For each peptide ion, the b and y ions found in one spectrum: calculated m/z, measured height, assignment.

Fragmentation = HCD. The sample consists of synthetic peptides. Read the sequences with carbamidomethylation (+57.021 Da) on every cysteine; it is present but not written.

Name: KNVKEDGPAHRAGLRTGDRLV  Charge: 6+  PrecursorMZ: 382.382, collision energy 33
	mz 118.09 intens 1500 "y1+"
	mz 231.17 intens 100 "y2+"
	mz 280.16 intens 300 "y5++"
	mz 300.18 intens 200 "b5++"
	mz 342.21 intens 1300 "b3+"
	mz 353.21 intens 200 "y10+++"
	mz 357.69 intens 400 "b6++"
	mz 386.20 intens 400 "b7++"
	mz 387.27 intens 500 "y3+"
	mz 405.24 intens 800 "y11+++"
	mz 450.93 intens 7500 "y12+++"
	mz 454.24 intens 300 "b13+++"
	mz 470.25 intens 400 "b9++"
	mz 474.61 intens 10000 "y13+++"
	mz 493.79 intens 400 "y9++"
	mz 502.30 intens 500 "y4+"
	mz 506.96 intens 2400 "y14+++"
	mz 525.97 intens 3000 "y15+++"
	mz 529.31 intens 1000 "y10++"
	mz 559.32 intens 600 "y5+"
	mz 564.31 intens 1400 "y16+++"
	mz 599.35 intens 700 "b5+"
	mz 607.32 intens 1000 "y17+++"
	mz 660.37 intens 500 "y6+"

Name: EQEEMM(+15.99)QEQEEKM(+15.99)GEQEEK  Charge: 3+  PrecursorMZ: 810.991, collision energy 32
	mz 147.11 intens 3000 "y1+"
	mz 258.11 intens 7500 "b2+"
	mz 276.16 intens 4500 "y2+"
	mz 387.15 intens 750 "b3+"
	mz 405.20 intens 1750 "y3+"
	mz 497.73 intens 1500 "y8++"
	mz 533.26 intens 3250 "y4+"
	mz 562.25 intens 1500 "y9++"
	mz 626.77 intens 750 "y10++"
	mz 662.30 intens 1250 "y5+"
	mz 690.80 intens 3501 "y11++"
	mz 719.32 intens 7002 "y6+"
	mz 755.32 intens 5000 "y12++"
	mz 794.27 intens 750 "b6+"
	mz 819.35 intens 6250 "y13++"
	mz 866.36 intens 5000 "y7+"
	mz 892.87 intens 9751 "y14++"
	mz 958.39 intens 10000 "y15++"
	mz 994.45 intens 2749 "y8+"
	mz 1013.89 intens 2500 "b16++"
	mz 1022.91 intens 5000 "y16++"
	mz 1087.43 intens 6250 "y17++"
	mz 1123.49 intens 2250 "y9+"
	mz 1252.54 intens 3000 "y10+"
	mz 1380.59 intens 1750 "y11+"
	mz 1509.64 intens 1500 "y12+"

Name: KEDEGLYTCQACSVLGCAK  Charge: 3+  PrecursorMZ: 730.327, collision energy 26
	mz 147.11 intens 500 "y1+"
	mz 218.15 intens 1000 "y2+"
	mz 258.14 intens 200 "b2+"
	mz 324.18 intens 100 "y6++"
	mz 373.17 intens 500 "b3+"
	mz 378.18 intens 1100 "y3+"
	mz 418.20 intens 500 "b7++"
	mz 435.20 intens 6899 "y4+"
	mz 447.71 intens 2000 "y8++"
	mz 468.72 intens 1400 "b8++"
	mz 483.23 intens 500 "y9++"
	mz 502.21 intens 600 "b4+"
	mz 547.26 intens 600 "y10++"
	mz 548.29 intens 7300 "y5+"
	mz 548.73 intens 500 "b9++"
	mz 559.24 intens 400 "b5+"
	mz 612.76 intens 1400 "b10++"
	mz 627.28 intens 1801 "y11++"
	mz 647.35 intens 3301 "y6+"
	mz 648.28 intens 2900 "b11++"
	mz 672.32 intens 4500 "b6+"
	mz 677.80 intens 1300 "y12++"
	mz 728.30 intens 700 "b12++"
	mz 734.39 intens 7300 "y7+"
	mz 759.33 intens 1300 "y13++"
	mz 771.81 intens 500 "b13++"
	mz 821.35 intens 600 "b14++"
	mz 835.38 intens 5098 "b7+"
	mz 877.89 intens 300 "b15++"
	mz 894.42 intens 10000 "y8+"
	mz 906.40 intens 100 "b16++"
	mz 936.43 intens 3301 "b8+"
	mz 965.45 intens 6699 "y9+"
	mz 1093.51 intens 2100 "y10+"
	mz 1096.46 intens 1500 "b9+"
	mz 1224.52 intens 1200 "b10+"
	mz 1253.54 intens 600 "y11+"
	mz 1295.56 intens 1500 "b11+"
	mz 1354.59 intens 100 "y12+"

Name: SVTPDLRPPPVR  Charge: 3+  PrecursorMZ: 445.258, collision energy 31
	mz 175.12 intens 1500 "y1+"
	mz 187.11 intens 2200 "b2+"
	mz 283.18 intens 300 "y5++"
	mz 288.16 intens 500 "b3+"
	mz 361.23 intens 200 "y6++"
	mz 371.24 intens 200 "y3+"
	mz 417.77 intens 10000 "y7++"
	mz 468.29 intens 200 "y4+"
	mz 475.28 intens 1500 "y8++"
	mz 523.81 intens 5098 "y9++"
	mz 565.35 intens 3301 "y5+"
	mz 574.33 intens 7998 "y10++"
	mz 580.33 intens 200 "b11++"
	mz 623.87 intens 200 "y11++"

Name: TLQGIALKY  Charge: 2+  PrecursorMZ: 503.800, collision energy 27
	mz 182.08 intens 3101 "y1+"
	mz 215.14 intens 8901 "b2+"
	mz 304.19 intens 100 "y5++"
	mz 310.18 intens 7100 "y2+"
	mz 343.20 intens 1600 "b3+"
	mz 396.73 intens 3000 "y7++"
	mz 400.22 intens 1200 "b4+"
	mz 413.26 intens 100 "b8++"
	mz 423.26 intens 2100 "y3+"
	mz 453.28 intens 1000 "y8++"
	mz 494.30 intens 3799 "y4+"
	mz 513.30 intens 500 "b5+"
	mz 584.34 intens 900 "b6+"
	mz 607.38 intens 900 "y5+"
	mz 664.40 intens 7798 "y6+"
	mz 697.42 intens 400 "b7+"
	mz 792.46 intens 10000 "y7+"
	mz 825.52 intens 100 "b8+"
	mz 905.55 intens 400 "y8+"

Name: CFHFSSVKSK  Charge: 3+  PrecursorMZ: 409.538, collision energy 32
	mz 147.11 intens 7798 "y1+"
	mz 223.09 intens 800 "b3++"
	mz 231.16 intens 700 "y4++"
	mz 234.14 intens 10000 "y2+"
	mz 274.67 intens 600 "y5++"
	mz 296.62 intens 500 "b4++"
	mz 308.11 intens 500 "b2+"
	mz 318.19 intens 400 "y6++"
	mz 340.14 intens 600 "b5++"
	mz 362.24 intens 6602 "y3+"
	mz 391.72 intens 600 "y7++"
	mz 445.17 intens 9302 "b3+"
	mz 460.25 intens 3101 "y8++"
	mz 461.31 intens 2100 "y4+"
	mz 533.79 intens 900 "y9++"
	mz 548.34 intens 3201 "y5+"
	mz 592.23 intens 1300 "b4+"
	mz 635.37 intens 4299 "y6+"
	mz 679.27 intens 500 "b5+"
	mz 766.30 intens 500 "b6+"
	mz 782.44 intens 3000 "y7+"

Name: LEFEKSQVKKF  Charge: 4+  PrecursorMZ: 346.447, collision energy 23
	mz 166.09 intens 1177 "y1+"
	mz 243.13 intens 1177 "b2+"
	mz 294.18 intens 1177 "y2+"
	mz 368.72 intens 1765 "y6++"
	mz 380.89 intens 7646 "y9+++"
	mz 422.28 intens 1177 "y3+"
	mz 423.90 intens 10000 "y10+++"
	mz 432.77 intens 2942 "y7++"
	mz 497.29 intens 5884 "y8++"
	mz 570.82 intens 1765 "y9++"

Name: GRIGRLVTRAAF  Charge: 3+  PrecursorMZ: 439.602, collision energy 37
	mz 166.09 intens 8999 "y1+"
	mz 214.13 intens 2600 "b2+"
	mz 237.12 intens 1600 "y2+"
	mz 270.67 intens 4900 "b5++"
	mz 327.21 intens 1700 "b3+"
	mz 376.75 intens 2300 "b7++"
	mz 384.24 intens 1801 "b4+"
	mz 427.27 intens 1500 "b8++"
	mz 464.26 intens 1000 "y4+"
	mz 467.29 intens 600 "y8++"
	mz 495.80 intens 4900 "y9++"
	mz 552.34 intens 10000 "y10++"
	mz 565.31 intens 7998 "y5+"
	mz 630.39 intens 1500 "y11++"
	mz 664.38 intens 5498 "y6+"
	mz 777.46 intens 3899 "y7+"
	mz 853.54 intens 500 "b8+"

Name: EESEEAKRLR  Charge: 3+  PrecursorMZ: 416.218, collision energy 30
	mz 175.12 intens 600 "y1+"
	mz 222.66 intens 100 "y3++"
	mz 259.09 intens 200 "b2+"
	mz 286.70 intens 200 "y4++"
	mz 288.20 intens 200 "y2+"
	mz 322.22 intens 1600 "y5++"
	mz 386.74 intens 3101 "y6++"
	mz 451.26 intens 2400 "y7++"
	mz 494.78 intens 10000 "y8++"
	mz 559.30 intens 900 "y9++"

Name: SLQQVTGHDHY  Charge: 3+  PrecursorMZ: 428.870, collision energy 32
	mz 182.08 intens 3000 "y1+"
	mz 201.12 intens 4399 "b2+"
	mz 286.12 intens 1300 "y4++"
	mz 314.63 intens 1400 "y5++"
	mz 319.14 intens 7500 "y2+"
	mz 329.18 intens 800 "b3+"
	mz 365.15 intens 3501 "y6++"
	mz 414.69 intens 1300 "y7++"
	mz 434.17 intens 4199 "y3+"
	mz 457.24 intens 700 "b4+"
	mz 478.71 intens 300 "y8++"
	mz 571.23 intens 2200 "y4+"
	mz 628.25 intens 6802 "y5+"
	mz 729.30 intens 10000 "y6+"
	mz 828.36 intens 4399 "y7+"
	mz 956.42 intens 400 "y8+"

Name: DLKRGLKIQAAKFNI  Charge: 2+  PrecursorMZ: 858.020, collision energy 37
	mz 229.12 intens 2856 "b2+"
	mz 246.14 intens 2698 "y2+"
	mz 393.21 intens 1270 "y3+"
	mz 406.26 intens 2222 "b7++"
	mz 462.80 intens 1428 "b8++"
	mz 513.31 intens 4443 "b4+"
	mz 521.31 intens 5874 "y4+"
	mz 526.83 intens 2856 "b9++"
	mz 562.35 intens 6030 "b10++"
	mz 570.34 intens 1270 "b5+"
	mz 592.35 intens 1428 "y5+"
	mz 597.87 intens 10000 "b11++"
	mz 661.92 intens 9204 "b12++"
	mz 683.42 intens 4126 "b6+"
	mz 735.45 intens 9683 "b13++"
	mz 792.47 intens 3967 "b14++"
	mz 811.51 intens 8252 "b7+"
	mz 924.60 intens 3967 "b8+"
	mz 1052.66 intens 6826 "b9+"
	mz 1123.69 intens 3967 "b10+"
	mz 1194.73 intens 5078 "b11+"
	mz 1322.83 intens 2063 "b12+"

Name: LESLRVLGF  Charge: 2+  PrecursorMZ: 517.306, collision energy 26
	mz 166.09 intens 1899 "y1+"
	mz 223.11 intens 2600 "y2+"
	mz 243.13 intens 3899 "b2+"
	mz 330.17 intens 300 "b3+"
	mz 336.19 intens 300 "y3+"
	mz 349.71 intens 300 "b6++"
	mz 396.24 intens 100 "y7++"
	mz 406.26 intens 200 "b7++"
	mz 434.77 intens 200 "b8++"
	mz 435.26 intens 200 "y4+"
	mz 591.36 intens 700 "y5+"
	mz 599.35 intens 300 "b5+"
	mz 698.42 intens 1000 "b6+"
	mz 704.45 intens 600 "y6+"
	mz 791.48 intens 10000 "y7+"
	mz 811.50 intens 2900 "b7+"
	mz 868.53 intens 1200 "b8+"
	mz 920.52 intens 1899 "y8+"

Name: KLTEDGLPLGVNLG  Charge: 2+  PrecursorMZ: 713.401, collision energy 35
	mz 189.12 intens 4238 "y2+"
	mz 242.19 intens 1526 "b2+"
	mz 303.17 intens 2204 "y3+"
	mz 343.23 intens 678 "b3+"
	mz 379.21 intens 339 "b7++"
	mz 402.23 intens 170 "y4+"
	mz 427.73 intens 3053 "b8++"
	mz 472.28 intens 1187 "b4+"
	mz 484.28 intens 339 "b9++"
	mz 512.79 intens 2374 "b10++"
	mz 562.32 intens 678 "b11++"
	mz 587.30 intens 1865 "b5+"
	mz 619.34 intens 509 "b12++"
	mz 644.33 intens 678 "b6+"
	mz 669.39 intens 2543 "y7+"
	mz 675.89 intens 1187 "b13++"
	mz 757.41 intens 10000 "b7+"
	mz 967.55 intens 3899 "b9+"
	mz 1024.57 intens 7798 "b10+"
	mz 1123.64 intens 3390 "b11+"
	mz 1237.68 intens 2713 "b12+"